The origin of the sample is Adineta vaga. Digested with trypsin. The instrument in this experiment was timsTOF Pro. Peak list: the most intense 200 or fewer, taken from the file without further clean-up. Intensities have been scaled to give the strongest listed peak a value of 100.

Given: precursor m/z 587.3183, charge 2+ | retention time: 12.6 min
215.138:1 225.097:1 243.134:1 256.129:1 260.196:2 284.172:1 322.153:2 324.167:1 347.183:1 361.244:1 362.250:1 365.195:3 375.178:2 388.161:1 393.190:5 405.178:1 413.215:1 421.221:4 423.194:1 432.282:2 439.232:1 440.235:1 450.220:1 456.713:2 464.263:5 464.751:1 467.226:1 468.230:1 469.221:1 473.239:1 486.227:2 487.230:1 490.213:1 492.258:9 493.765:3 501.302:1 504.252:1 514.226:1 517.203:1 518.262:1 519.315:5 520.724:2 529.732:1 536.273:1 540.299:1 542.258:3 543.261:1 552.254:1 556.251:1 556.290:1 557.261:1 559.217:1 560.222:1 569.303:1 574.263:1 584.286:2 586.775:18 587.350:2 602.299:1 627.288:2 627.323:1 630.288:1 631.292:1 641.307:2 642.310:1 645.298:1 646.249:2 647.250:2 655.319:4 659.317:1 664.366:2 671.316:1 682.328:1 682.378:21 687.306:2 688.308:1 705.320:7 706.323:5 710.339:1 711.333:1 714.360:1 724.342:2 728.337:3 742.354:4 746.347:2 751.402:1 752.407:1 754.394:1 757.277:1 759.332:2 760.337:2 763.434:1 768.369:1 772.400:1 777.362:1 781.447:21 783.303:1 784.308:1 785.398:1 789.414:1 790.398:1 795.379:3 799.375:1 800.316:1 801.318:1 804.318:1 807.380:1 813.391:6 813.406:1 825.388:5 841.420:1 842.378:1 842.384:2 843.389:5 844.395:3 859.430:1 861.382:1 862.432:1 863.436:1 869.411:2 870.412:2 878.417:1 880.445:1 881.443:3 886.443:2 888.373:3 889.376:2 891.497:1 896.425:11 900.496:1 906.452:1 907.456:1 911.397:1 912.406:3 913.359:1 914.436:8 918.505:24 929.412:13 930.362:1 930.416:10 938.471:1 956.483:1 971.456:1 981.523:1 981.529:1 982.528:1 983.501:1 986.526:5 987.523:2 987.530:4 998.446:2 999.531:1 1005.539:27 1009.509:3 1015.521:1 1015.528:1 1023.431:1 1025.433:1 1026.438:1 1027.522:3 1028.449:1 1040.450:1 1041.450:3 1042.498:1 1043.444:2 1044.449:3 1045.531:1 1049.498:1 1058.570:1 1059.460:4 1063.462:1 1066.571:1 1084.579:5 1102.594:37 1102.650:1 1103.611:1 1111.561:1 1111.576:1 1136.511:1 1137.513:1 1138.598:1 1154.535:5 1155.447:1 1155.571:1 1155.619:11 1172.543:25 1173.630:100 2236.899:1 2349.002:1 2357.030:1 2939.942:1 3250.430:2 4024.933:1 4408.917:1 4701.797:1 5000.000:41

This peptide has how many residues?
The peptide is 11 residues long.

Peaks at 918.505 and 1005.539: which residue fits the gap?
The separation is 87.034, consistent with serine (S) at residue mass 87.032.

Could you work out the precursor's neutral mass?
The m/z less the proton mass (1.00728), all multiplied by 2, is 1172.622 Da.

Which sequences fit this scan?
APSHVYSATLK [99%]

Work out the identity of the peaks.
1173.630 is precursor | 1102.594 is y10 | 1005.539 is y9 | 918.505 is y8 | 682.378 is y6 | 781.447 is y7 | 896.425 is b9-H2O | 492.258 is b5 | 914.436 is b9 | 813.391 is b8 | 464.263 is a5 | 393.190 is b4 | 519.315 is y5 | 1084.579 is y10-H2O | 742.354 is b7 | 655.319 is b6 | 421.221 is internal-PSHV | 795.379 is b8-H2O | 365.195 is a4 | 1027.522 is b10 | 1009.509 is b10-H2O | 724.342 is b7-H2O | 322.153 is internal-PSH | 584.286 is internal-PSHVY | 260.196 is y2 | 432.282 is y4 | 664.366 is y6-H2O | 375.178 is b4-H2O | 886.443 is a9 | 487.230 is internal-SHVY | 999.531 is a10 | 324.167 is internal-SHV | 671.316 is internal-PSHVYS | 763.434 is y7-H2O | 627.323 is a6 | 361.244 is y3 | 785.398 is a8 | 714.360 is a7 | 900.496 is y8-H2O | 256.129 is b3 | 501.302 is y5-H2O | 362.250 is y3 isotope

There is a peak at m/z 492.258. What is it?
At m/z 492.258: b5, corresponding to the first 5 residues (APSHV), charge 1+.

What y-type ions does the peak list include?
y2, y3, y4, y5, y6, y7, y8, y9 and y10.

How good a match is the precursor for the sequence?
The computed m/z is 587.3168; the error is therefore +2.6 ppm.